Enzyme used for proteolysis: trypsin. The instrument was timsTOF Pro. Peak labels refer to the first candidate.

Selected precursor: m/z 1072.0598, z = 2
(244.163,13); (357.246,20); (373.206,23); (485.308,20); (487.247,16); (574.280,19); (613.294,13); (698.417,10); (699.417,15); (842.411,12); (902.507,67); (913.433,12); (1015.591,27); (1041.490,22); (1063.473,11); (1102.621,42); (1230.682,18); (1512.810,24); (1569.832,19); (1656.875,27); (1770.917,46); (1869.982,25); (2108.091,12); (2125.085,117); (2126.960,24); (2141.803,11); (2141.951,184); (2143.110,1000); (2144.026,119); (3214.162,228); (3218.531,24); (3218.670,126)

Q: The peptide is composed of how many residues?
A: 21 residues in total.

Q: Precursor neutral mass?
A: 2142.105 Da, i.e. (m/z − 1.00728) × 2.

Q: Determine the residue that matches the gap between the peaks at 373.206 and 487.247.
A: The step is 114.041; asparagine (N) has residue mass 114.043 and matches it.

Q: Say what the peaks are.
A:
* 244.163 = y2
* 357.246 = y3
* 373.206 = b4
* 485.308 = y4
* 487.247 = b5
* 574.280 = b6
* 613.294 = b7-H2O
* 698.417 = y6
* 902.507 = y8
* 913.433 = b10
* 1015.591 = y9
* 1041.490 = b11
* 1102.621 = y10
* 1230.682 = y11
* 1512.810 = y14
* 1569.832 = y15
* 1656.875 = y16
* 1770.917 = y17
* 1869.982 = y18
* 2143.110 = precursor

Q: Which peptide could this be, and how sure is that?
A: SSVVNSGPNAQSIGFNVQIPK 99%

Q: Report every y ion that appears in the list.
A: y2, y3, y4, y6, y8, y9, y10, y11, y14, y15, y16, y17 and y18.

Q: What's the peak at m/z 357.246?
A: m/z 357.246: y3, the last 3 residues (IPK), charge 1+.

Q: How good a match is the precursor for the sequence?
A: That is an error of -0.9 ppm, since the calculated m/z is 1072.0607.

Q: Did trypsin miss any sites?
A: It has none.